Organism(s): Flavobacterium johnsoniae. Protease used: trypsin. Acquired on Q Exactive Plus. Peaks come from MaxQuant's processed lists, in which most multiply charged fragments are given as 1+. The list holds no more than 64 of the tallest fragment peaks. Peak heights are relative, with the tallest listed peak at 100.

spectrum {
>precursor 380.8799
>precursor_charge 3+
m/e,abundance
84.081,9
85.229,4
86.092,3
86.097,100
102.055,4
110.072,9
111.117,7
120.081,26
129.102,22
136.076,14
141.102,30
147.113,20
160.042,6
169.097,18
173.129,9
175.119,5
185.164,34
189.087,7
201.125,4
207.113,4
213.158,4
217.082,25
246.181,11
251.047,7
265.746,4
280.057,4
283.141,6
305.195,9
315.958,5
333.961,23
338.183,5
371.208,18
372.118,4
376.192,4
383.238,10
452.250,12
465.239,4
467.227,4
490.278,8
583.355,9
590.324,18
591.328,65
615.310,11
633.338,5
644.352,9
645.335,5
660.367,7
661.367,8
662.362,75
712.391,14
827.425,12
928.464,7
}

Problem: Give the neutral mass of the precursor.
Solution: From (m/z − 1.00728) × 3 we get 1139.618 Da.

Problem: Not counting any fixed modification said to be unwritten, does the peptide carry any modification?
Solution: The answer is no.

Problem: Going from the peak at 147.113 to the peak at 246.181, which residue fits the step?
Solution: Between the peaks lies a gap of 99.068, matching valine (V), for which the residue mass is 99.068.

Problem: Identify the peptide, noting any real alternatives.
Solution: IVTDESLHVK [confident]

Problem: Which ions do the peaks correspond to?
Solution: y_1+ (147.11); y_2+ (246.18); y_3+ (383.24); y_5+ (583.36); y_6+ (712.39); y_7+ (827.43); y_8+ (928.46); b_2+ (213.16); y_1-H2O+ (129.10); a_2+ (185.16); internal SLH (338.18); imm. K-NH3 (84.08); imm. L/I (86.10); imm. E (102.06); imm. H (110.07)

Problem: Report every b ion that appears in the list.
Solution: b2.

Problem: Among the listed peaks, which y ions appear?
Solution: y1, y2, y3, y5, y6, y7 and y8.

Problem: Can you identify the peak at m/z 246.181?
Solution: For m/z 246.181, the assignment is y_2+: the last 2 residues (VK), charge 1+.

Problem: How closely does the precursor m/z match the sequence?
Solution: With a calculated m/z of 380.8802, the error comes to -0.7 ppm.